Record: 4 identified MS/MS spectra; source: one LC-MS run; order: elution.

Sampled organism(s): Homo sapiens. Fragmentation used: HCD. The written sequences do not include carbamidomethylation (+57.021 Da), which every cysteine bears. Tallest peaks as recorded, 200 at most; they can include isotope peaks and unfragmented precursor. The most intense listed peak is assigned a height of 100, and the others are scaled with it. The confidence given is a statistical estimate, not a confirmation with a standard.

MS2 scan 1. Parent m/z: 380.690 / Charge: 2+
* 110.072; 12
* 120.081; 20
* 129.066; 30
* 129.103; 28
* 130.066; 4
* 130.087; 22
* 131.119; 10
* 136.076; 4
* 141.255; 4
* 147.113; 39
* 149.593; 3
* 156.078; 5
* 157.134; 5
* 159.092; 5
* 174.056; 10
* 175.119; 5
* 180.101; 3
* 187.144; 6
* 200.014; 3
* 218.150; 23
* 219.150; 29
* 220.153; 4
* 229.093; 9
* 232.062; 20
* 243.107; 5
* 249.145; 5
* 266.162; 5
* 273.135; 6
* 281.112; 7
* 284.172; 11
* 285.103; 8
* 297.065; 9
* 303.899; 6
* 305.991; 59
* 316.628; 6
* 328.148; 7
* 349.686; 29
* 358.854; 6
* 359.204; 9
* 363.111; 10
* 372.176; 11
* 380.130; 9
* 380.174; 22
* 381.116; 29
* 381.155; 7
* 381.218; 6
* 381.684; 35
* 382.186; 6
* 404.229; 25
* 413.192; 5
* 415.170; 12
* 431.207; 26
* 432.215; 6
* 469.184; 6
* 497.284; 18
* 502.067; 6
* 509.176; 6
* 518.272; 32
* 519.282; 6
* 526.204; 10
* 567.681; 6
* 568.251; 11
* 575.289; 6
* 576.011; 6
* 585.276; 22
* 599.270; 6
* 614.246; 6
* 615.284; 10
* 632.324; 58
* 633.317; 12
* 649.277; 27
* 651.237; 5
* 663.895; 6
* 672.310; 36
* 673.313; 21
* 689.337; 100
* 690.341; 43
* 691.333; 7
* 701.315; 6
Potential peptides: {"AGNNWAK": "99%"}
Assigned peaks: 689.337 y6, 690.341 y6 iso1, 147.113 y1, 672.310 y6-NH3, 518.272 y4, 129.066 b2, 129.103 y1-H2O, 404.229 y3, 218.150 y2, 130.087 y1-NH3, 673.313 y6-NH3 iso1, 415.170 internal NNW, 372.176 p-NH3++, 526.204 b5-NH3, 615.284 y5-NH3, 229.093 internal NN, 159.092 imm W, 243.107 b3

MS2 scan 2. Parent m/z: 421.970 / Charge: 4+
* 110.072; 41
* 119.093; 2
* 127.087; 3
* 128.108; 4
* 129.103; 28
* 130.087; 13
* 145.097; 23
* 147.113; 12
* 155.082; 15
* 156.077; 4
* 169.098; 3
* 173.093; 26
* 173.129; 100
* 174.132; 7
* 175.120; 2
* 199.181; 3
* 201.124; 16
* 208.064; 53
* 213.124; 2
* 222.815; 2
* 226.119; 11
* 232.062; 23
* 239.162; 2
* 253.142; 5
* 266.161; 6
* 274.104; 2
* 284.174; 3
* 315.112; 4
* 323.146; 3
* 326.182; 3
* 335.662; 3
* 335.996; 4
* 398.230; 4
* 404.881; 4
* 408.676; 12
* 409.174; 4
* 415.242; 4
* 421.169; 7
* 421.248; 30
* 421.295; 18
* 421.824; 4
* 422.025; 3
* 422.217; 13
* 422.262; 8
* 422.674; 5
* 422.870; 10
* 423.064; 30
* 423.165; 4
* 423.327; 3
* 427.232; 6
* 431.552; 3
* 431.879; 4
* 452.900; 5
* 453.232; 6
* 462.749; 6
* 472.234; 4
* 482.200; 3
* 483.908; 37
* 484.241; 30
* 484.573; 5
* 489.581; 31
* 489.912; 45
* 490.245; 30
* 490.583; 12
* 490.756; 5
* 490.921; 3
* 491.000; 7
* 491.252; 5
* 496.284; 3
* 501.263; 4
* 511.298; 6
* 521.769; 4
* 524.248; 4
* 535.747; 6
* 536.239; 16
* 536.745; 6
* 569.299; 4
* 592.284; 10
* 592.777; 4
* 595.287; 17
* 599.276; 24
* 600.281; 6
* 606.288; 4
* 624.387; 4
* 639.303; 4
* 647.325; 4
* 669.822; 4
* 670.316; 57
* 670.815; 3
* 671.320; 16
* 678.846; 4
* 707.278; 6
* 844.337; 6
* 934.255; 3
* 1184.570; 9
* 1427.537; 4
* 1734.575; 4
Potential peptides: {"TVQGSGHQEHINIHK": "90%"}
Assigned peaks: 173.129 a2, 110.072 imm H, 129.103 y1-H2O, 201.124 b2, 130.087 y1-NH3, 147.113 y1, 174.132 a2 iso1, 453.232 y12+++ iso1, 266.161 y2-H2O, 511.298 y4, 452.900 y12+++, 678.846 y12++, 624.387 y5, 501.263 y8-NH3++, 404.881 y10+++, 569.299 y9-H2O++, 284.174 y2, 323.146 internal GHQ

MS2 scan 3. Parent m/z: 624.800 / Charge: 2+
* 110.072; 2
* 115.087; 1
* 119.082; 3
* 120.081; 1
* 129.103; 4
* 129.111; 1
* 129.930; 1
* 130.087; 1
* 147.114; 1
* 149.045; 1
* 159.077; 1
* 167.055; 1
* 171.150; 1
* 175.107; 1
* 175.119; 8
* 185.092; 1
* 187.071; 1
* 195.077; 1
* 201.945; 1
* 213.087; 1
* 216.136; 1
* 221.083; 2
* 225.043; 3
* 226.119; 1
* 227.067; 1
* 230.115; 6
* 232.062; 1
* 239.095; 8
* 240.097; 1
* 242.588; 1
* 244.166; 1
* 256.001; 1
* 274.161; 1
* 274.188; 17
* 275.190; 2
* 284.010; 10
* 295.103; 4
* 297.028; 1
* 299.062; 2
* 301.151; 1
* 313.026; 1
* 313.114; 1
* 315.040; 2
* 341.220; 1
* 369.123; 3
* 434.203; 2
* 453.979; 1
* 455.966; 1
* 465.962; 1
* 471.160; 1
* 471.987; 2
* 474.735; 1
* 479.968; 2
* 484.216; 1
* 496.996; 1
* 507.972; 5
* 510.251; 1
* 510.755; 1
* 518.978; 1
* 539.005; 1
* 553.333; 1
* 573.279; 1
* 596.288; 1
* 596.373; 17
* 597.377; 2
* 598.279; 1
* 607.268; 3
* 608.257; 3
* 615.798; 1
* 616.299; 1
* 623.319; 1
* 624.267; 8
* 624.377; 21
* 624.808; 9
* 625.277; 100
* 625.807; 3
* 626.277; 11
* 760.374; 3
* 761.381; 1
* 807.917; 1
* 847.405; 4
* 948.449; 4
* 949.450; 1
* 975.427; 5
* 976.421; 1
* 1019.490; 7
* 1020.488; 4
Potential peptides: {"TQATSHSFDVR": "98%"}
Assigned peaks: 274.188 y2, 624.808 p++, 175.119 y1, 1019.490 y9, 230.115 b2, 975.427 b9, 1020.488 y9 iso1, 948.449 y8, 847.405 y7, 760.374 y6, 110.072 imm H, 275.190 y2 iso1, 949.450 y8 iso1, 301.151 b3, 616.299 p-NH3++, 510.251 y9++, 510.755 y9++ iso1, 761.381 y6 iso1, 615.798 p-H2O++, 120.081 imm F, 474.735 y8++, 213.087 b2-NH3

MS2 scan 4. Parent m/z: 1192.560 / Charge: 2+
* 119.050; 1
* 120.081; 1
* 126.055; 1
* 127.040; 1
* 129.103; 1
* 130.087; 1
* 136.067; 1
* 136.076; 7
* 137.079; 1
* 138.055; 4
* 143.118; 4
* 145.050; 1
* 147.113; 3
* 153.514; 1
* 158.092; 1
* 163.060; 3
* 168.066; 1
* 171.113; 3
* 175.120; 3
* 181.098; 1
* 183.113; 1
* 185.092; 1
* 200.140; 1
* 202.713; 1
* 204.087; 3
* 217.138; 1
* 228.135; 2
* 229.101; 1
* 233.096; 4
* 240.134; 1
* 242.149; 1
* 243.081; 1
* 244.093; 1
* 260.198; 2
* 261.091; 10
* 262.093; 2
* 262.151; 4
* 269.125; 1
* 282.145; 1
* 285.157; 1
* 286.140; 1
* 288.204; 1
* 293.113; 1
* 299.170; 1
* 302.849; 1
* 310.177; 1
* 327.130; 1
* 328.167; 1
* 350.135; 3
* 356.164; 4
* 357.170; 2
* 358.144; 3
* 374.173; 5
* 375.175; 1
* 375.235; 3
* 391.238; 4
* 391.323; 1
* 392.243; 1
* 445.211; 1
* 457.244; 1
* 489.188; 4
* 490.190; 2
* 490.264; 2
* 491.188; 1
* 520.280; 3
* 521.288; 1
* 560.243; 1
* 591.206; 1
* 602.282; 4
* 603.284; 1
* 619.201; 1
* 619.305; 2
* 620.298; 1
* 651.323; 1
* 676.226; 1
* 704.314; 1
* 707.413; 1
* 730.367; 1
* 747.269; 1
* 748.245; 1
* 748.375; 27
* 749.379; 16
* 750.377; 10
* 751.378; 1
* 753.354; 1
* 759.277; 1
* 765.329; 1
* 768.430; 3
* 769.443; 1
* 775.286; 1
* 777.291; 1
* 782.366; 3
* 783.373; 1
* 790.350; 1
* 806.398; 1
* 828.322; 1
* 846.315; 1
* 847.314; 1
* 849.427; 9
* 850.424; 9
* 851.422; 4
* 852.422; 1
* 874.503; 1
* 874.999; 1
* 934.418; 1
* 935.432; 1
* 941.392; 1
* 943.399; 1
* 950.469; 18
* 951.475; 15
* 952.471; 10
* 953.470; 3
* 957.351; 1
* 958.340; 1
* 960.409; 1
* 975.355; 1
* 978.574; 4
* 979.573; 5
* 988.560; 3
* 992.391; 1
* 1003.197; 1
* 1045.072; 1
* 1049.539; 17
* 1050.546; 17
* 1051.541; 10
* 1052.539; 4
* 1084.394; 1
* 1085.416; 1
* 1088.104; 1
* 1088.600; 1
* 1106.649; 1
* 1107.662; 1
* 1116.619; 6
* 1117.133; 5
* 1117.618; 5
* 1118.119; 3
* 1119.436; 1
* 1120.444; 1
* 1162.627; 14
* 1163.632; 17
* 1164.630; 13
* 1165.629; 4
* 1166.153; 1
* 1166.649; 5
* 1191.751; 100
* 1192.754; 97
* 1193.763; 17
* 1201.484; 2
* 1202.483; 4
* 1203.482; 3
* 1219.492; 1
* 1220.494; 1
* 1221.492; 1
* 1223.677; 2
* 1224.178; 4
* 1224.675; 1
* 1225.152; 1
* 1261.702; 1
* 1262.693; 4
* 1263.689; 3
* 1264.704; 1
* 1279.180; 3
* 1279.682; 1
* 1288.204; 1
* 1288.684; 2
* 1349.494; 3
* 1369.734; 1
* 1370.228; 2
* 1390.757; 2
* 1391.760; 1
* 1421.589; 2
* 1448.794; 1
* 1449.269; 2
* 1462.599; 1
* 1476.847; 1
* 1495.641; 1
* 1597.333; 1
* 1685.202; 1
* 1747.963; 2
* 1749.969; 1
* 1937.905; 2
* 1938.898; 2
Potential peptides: {"M(ox)LAGCGAGTCQVIVTTPMEMLK": "90%"}
Assigned peaks: 748.375 y6, 950.469 y8, 1049.539 y9, 1050.546 y9 iso1, 1163.632 y10 iso1, 749.379 y6 iso1, 951.475 y8 iso1, 1162.627 y10, 1164.630 y10 iso2, 952.471 y8 iso2, 750.377 y6 iso2, 1051.541 y9 iso2, 850.424 y7 iso1, 849.427 y7, 374.173 internal EML, 391.238 y3, 356.164 internal EML-H2O, 1165.629 y10 iso3, 851.422 y7 iso2, 489.188 internal PMEM, 1052.539 y9 iso3, 358.144 internal PME, 953.470 y8 iso3, 520.280 y4, 147.113 y1, 490.190 internal PMEM iso1, 260.198 y2, 357.170 internal EML-H2O iso1, 1261.702 y11, 129.103 y1-H2O, 375.175 internal EML iso1, 130.087 y1-NH3, 751.378 y6 iso3, 730.367 y6-H2O, 852.422 y7 iso3, 651.323 y5, 242.149 internal LAG, 392.243 y3 iso1